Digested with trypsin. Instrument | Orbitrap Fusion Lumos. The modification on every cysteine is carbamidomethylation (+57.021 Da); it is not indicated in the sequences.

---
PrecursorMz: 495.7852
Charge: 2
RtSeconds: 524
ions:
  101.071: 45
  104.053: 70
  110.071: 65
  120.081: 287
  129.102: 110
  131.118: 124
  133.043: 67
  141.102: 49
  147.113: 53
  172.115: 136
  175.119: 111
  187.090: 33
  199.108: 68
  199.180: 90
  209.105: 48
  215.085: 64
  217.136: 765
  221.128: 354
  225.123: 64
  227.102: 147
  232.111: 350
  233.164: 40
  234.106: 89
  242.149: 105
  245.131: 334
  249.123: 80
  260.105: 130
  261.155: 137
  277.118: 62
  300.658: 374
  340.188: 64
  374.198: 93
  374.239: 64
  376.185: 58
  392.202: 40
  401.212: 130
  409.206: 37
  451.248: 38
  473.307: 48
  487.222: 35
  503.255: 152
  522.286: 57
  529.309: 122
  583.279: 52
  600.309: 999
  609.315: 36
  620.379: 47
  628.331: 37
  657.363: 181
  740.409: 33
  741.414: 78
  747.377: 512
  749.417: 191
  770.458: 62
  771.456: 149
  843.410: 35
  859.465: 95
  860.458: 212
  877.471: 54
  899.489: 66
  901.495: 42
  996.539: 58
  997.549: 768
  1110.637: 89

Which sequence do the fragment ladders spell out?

The neutral mass of the precursor (m/z 495.7852, 2+) is 989.556 Da.

The y ions, taken from the C-terminus, build up from water plus a proton (19.018):
y1 147.113: +128.095 = K
y2 261.155: +114.042 = N
y3 374.239: +113.084 = L/I
y4 473.307: +99.068 = V
y5 620.379: +147.072 = F
y6 749.417: +129.038 = E
y7 877.471: +128.054 = Q
Subtract the last y ion from the whole peptide (MH+): 113.09 = L/I

Calculated mass 989.555 Da; matched peptide LQEFVLNK. The mass differences alone cannot distinguish L from I.

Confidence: near certain
Peaks accounted for:
101.07 → imm Q
120.08 → imm F
129.10 → y1-H2O
147.11 → y1
225.12 → b2-NH3
242.15 → b2
261.16 → y2
374.24 → y3
376.19 → internal EFV
473.31 → y4
620.38 → y5
749.42 → y6
859.47 → y7-H2O
860.46 → y7-NH3
877.47 → y7